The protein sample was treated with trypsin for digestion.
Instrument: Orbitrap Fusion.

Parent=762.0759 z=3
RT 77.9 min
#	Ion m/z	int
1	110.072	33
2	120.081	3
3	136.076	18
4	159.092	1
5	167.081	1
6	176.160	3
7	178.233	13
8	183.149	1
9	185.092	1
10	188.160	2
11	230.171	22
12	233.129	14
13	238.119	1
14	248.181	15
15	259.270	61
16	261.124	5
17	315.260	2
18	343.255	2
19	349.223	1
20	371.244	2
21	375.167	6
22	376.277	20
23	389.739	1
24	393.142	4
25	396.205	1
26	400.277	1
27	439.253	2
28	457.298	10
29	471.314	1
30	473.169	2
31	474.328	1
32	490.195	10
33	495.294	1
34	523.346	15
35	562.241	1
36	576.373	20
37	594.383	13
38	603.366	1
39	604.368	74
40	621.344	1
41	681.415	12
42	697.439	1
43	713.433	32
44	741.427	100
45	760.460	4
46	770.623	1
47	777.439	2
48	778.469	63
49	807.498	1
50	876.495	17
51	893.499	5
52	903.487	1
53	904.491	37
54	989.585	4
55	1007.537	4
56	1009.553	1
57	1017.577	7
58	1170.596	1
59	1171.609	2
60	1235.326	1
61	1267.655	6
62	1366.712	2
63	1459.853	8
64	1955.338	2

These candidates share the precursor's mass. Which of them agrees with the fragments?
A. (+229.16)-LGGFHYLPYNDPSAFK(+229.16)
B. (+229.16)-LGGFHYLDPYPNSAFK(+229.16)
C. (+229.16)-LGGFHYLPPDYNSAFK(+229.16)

A
Matched b and y ion counts: 17 for A, 12 for B and 13 for C.

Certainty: 99%
Ions assigned: 741.427 b5; 604.368 b4; 778.469 y5; 904.491 b6; 110.072 immonium H; 713.433 a5; 230.171 whole tag; 576.373 y3-18; 376.277 y1; 136.076 immonium Y; 876.495 a6; 523.346 y2; 233.129 int. PY-28; 594.383 y3; 681.415 y4; 490.195 int. PYND; 457.298 b3; 1017.577 b7; 375.167 int. PYN; 1267.655 y9; 893.499 y6; 261.124 int. PY; 1007.537 y7; 989.585 a7; 393.142 int. YND; 760.460 y5-18; 120.081 immonium F; 343.255 b1; 1171.609 y8 13C; 315.260 a1; 389.739 y5^2; 185.092 int. PS; 1170.596 y8; 400.277 b2; 167.081 int. PS-18